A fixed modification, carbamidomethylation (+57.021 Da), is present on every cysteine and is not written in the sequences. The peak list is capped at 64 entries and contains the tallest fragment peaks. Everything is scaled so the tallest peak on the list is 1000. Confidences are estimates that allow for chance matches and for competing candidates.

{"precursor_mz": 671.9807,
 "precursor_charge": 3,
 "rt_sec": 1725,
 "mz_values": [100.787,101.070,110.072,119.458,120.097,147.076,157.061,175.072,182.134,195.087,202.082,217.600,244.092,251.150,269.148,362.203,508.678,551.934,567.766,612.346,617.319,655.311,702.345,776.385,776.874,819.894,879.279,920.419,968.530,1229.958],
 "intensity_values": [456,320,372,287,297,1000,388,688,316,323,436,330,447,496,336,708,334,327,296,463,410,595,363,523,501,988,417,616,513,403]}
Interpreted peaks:
immonium Q: 101.070
immonium H: 110.072
a2+: 147.076
b2-H2O+: 157.061
b2+: 175.072
int. GH: 195.087
int. SN: 202.082
b3-H2O+: 244.092
int. IH: 251.150
y4+: 362.203
y6+: 612.346
y11++: 617.319
y15++: 776.385
y16++: 819.894
y18++: 920.419
y9+: 968.530
Sequence: SSSNSSSSGHQNEIHIGASK
P(correct): 0.90
Modifications: none | Molecular formula: C79H128N28O34 | Precursor error: +2.7 ppm | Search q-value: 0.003 | Measured neutral mass: 2012.920 Da

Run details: Proteins were subjected to digestion with trypsin. Fragmentation type: HCD.